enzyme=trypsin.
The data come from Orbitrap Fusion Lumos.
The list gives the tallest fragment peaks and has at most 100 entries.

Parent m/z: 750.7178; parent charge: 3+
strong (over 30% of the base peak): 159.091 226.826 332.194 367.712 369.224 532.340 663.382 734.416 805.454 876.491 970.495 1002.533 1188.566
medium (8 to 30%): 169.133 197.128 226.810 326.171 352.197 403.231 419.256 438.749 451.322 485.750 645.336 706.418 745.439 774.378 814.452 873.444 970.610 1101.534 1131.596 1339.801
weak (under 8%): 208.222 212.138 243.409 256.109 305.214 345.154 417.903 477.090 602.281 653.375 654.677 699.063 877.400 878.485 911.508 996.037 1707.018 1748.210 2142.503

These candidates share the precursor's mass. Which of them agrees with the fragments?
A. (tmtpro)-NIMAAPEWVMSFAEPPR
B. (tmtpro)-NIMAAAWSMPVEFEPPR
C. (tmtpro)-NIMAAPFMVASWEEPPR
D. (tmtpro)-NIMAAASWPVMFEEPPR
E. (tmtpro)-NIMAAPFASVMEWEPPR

B, sequence (tmtpro)-NIMAAAWSMPVEFEPPR. Matched ions (b and y): 6 for A, 14 for B, 6 for C, 9 for D and 6 for E.

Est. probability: 99%
Fragment ions:
* 159.091 = imm(W)
* 169.133 = internal PV-CO
* 197.128 = internal PV
* 305.214 = cleaved tag
* 326.171 = internal PVE
* 345.154 = internal AWS
* 352.197 = y3-NH3
* 369.224 = y3
* 419.256 = b1
* 485.750 = y8(2+)
* 532.340 = b2
* 602.281 = internal PVEFE
* 645.336 = y5
* 663.382 = b3
* 706.418 = a4
* 734.416 = b4
* 774.378 = y6
* 805.454 = b5
* 873.444 = y7
* 876.491 = b6
* 970.495 = y8
* 1101.534 = y9
* 1131.596 = b8-H2O
* 1188.566 = y10